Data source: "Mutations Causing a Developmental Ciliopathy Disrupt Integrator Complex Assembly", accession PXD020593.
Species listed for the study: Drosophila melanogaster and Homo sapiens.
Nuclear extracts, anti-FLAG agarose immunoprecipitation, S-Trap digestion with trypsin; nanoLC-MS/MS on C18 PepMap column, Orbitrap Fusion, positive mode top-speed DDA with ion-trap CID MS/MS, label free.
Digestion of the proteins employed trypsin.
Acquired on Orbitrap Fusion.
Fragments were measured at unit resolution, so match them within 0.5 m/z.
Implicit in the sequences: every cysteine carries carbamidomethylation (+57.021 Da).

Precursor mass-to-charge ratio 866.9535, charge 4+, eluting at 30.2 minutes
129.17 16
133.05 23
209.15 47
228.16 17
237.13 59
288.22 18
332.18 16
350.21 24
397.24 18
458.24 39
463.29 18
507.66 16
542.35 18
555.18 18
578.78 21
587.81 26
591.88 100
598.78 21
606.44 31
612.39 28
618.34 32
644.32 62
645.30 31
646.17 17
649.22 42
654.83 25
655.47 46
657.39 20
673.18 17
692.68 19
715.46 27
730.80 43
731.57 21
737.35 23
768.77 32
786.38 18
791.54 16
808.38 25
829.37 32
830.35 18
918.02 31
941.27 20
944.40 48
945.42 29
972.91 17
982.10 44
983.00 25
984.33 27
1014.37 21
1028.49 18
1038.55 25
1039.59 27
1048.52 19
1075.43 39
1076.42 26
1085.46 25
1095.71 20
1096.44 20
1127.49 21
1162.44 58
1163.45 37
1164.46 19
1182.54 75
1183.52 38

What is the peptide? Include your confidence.
HVILGTQQFKPHEFATQINLSMDNAWGILR - 0.99

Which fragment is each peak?
209.15: a2 | 237.13: b2 | 288.22: y2 | 332.18: b3-H2O | 350.21: b3 | 458.24: y4 | 463.29: b4 | 578.78: b15+++ | 612.39: b16+++ | 644.32: y5 | 645.30: y5 isotope | 715.46: y6 | 730.80: b19+++ | 829.37: y7 | 830.35: y7 isotope | 918.02: b16++ | 941.27: b25+++ | 944.40: y8 | 945.42: y8 isotope | 972.91: b17-H2O++ | 982.10: b17++ | 1038.55: b18++ | 1075.43: y9 | 1076.42: y9 isotope | 1095.71: b19++ | 1162.44: y10 | 1163.45: y10 isotope

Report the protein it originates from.
Eukaryotic translation initiation factor 3 subunit D-1 (eIF3d1, Q9VCK0, Drosophila melanogaster), residues 470 to 499.

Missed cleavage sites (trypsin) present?
None.